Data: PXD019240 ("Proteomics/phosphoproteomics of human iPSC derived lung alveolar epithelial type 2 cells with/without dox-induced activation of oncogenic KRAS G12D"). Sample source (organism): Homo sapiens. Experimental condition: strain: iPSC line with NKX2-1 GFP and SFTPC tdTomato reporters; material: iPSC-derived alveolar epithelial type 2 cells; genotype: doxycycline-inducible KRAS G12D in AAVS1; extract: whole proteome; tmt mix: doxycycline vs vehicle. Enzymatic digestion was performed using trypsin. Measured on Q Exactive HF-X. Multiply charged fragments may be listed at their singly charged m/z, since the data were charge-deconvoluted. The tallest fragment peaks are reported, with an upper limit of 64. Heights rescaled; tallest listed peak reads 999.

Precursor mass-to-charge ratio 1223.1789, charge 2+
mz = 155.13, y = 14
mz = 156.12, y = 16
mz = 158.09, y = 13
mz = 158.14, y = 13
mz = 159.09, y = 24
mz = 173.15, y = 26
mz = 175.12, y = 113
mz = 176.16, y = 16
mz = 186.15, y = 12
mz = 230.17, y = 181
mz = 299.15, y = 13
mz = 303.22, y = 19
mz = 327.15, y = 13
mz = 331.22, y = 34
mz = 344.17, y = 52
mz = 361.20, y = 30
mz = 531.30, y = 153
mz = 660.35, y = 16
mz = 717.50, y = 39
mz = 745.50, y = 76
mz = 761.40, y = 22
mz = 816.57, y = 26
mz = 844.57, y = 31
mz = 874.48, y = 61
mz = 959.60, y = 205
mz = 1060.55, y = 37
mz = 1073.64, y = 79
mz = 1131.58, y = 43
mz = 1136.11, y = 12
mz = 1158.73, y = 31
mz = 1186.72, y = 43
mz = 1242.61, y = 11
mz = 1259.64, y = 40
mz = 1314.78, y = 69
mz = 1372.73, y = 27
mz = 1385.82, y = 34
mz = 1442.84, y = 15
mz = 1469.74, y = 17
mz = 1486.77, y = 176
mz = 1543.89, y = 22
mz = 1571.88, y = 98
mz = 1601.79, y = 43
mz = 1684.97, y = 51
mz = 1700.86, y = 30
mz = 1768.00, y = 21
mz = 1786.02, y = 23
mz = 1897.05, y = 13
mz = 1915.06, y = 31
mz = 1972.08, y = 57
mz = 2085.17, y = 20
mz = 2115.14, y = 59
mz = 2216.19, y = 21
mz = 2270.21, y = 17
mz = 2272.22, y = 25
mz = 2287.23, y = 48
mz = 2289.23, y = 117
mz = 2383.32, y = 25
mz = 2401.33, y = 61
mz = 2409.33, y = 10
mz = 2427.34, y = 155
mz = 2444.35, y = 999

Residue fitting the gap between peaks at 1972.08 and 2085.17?
A residue mass of 113.08, that of leucine or isoleucine (L/I), matches the observed gap of 113.09.

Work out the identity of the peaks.
158.09 [y1-17] | 159.09 [imm(W)] | 175.12 [y1] | 230.17 [cleaved tag] | 303.22 [a1] | 331.22 [b1] | 344.17 [y2-17] | 361.20 [y2] | 531.30 [y4] | 660.35 [y5] | 717.50 [a3] | 745.50 [b3] | 761.40 [y6] | 816.57 [a4] | 844.57 [b4] | 874.48 [y7] | 959.60 [b5] | 1060.55 [y9] | 1073.64 [b6] | 1131.58 [y10] | 1158.73 [a7] | 1186.72 [b7] | 1242.61 [y11-17] | 1259.64 [y11] | 1314.78 [b8] | 1372.73 [y12] | 1385.82 [b9] | 1442.84 [b10] | 1469.74 [y13-17] | 1486.77 [y13] | 1543.89 [a11] | 1571.88 [b11] | 1601.79 [y14] | 1684.97 [b12] | 1700.86 [y15] | 1768.00 [b13-18] | 1786.02 [b13] | 1897.05 [b14-18] | 1915.06 [b14] | 1972.08 [b15] | 2085.17 [b16] | 2115.14 [y17]

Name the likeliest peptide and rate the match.
[TMT6plex]-TGK[TMT6plex]VDNIQAGELTEGIWR (0.99)

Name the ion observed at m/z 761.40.
mz=761.40; ion=y6; description=the last 6 residues (TEGIWR), charge 1+

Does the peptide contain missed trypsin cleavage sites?
1, namely after K3.